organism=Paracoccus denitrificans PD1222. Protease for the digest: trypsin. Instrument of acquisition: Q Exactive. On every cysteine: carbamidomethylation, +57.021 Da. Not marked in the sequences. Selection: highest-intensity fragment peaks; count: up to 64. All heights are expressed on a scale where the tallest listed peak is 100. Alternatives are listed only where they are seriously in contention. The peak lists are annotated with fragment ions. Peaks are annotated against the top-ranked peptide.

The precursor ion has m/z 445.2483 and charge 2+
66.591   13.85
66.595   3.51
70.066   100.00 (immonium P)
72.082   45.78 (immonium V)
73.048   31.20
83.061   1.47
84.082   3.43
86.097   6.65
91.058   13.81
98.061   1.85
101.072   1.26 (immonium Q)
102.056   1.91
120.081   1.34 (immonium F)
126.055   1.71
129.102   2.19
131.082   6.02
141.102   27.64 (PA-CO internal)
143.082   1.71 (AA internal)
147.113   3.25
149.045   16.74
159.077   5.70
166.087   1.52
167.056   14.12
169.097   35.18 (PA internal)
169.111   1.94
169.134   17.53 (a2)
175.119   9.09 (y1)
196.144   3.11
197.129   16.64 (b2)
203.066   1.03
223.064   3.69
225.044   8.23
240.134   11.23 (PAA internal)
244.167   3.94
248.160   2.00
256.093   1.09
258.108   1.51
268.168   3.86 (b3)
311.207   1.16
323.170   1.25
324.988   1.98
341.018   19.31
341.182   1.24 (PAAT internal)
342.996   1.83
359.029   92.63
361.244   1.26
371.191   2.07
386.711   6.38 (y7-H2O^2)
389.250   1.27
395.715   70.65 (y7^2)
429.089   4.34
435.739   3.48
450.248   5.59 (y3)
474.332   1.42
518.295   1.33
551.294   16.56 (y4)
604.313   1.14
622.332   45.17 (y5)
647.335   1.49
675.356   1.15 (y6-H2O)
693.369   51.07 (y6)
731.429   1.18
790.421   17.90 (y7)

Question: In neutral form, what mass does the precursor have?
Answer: Using (m/z − 1.00728) × 2, the mass is 888.482 Da.

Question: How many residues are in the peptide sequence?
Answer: It contains 8 residues.

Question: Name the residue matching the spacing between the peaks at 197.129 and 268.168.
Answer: The residue matching the gap of 71.039 is alanine (A), residue mass 71.037.

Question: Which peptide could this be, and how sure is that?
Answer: VPAATFQR
Match confidence: 99%

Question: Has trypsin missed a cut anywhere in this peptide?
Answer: No missed sites.

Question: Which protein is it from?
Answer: DUF1190 domain-containing protein (Pden_1246, A1B1F7), residues 162 to 169.